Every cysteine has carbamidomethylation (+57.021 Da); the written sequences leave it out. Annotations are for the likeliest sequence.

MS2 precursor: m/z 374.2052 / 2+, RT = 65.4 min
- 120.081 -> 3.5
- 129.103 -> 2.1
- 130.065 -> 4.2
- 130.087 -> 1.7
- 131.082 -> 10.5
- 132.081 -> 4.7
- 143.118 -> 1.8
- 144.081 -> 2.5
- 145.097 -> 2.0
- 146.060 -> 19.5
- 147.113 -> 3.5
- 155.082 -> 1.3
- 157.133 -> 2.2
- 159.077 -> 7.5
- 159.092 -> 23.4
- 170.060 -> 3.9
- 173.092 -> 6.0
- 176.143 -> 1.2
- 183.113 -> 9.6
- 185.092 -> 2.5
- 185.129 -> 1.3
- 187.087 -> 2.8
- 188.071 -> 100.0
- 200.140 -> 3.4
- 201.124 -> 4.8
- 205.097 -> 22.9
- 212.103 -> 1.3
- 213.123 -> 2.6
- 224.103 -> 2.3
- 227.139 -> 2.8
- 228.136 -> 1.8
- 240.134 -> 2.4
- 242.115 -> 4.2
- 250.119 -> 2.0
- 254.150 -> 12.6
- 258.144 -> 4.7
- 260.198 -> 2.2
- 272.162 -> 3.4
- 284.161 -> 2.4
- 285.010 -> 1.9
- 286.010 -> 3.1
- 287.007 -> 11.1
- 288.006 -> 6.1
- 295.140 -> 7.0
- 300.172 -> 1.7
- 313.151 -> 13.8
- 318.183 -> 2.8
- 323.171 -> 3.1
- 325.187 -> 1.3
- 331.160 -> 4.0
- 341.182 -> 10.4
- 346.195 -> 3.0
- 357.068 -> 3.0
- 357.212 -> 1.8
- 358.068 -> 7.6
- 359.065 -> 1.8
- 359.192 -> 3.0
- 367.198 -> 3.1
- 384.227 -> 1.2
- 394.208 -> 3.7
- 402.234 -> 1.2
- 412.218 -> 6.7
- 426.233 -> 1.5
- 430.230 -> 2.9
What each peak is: 205.097 is y1 | 318.183 is y2 | 159.077 is b2 | 258.144 is b3 | 359.192 is b4 | 430.230 is b5 | 187.087 is y1-H2O | 300.172 is y2-H2O | 240.134 is b3-H2O | 341.182 is b4-H2O | 412.218 is b5-H2O | 131.082 is a2 | 402.234 is a5 | 254.150 is int. AVT-H2O | 272.162 is int. AVT | 159.092 is immonium W
Interpretation: SAVTALW
Estimated probability: 95%
Not ruled out: none in contention
Chemical formula: C35H54N8O10
Monoisotopic mass: 746.3963 Da
Precursor mass error: -0.6 ppm
Bonds covered: 5 of 6
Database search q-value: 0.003
Protein's organism: Homo sapiens
Observed mass: 746.396 Da
Residues the ladder does not order: S1-A2

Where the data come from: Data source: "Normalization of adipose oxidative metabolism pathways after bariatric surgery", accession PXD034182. The sample analysed here came from Homo sapiens. Label-free proteomics of human abdominal subcutaneous and visceral adipose tissue from people with severe obesity undergoing bariatric surgery, follow-up subcutaneous samples 6 months after surgery, and tissue from nonobese controls. The aim is to characterise obesity- and surgery-related changes in adipose mitochondrial and oxidative metabolism pathways. Conditions of this sample: material: subcutaneous abdominal adipose tissue; clinical group: morbid obesity; time: baseline (at surgery). Peptides were produced with trypsin as the protease. Note that the data were acquired on Q Exactive HF with HCD fragmentation.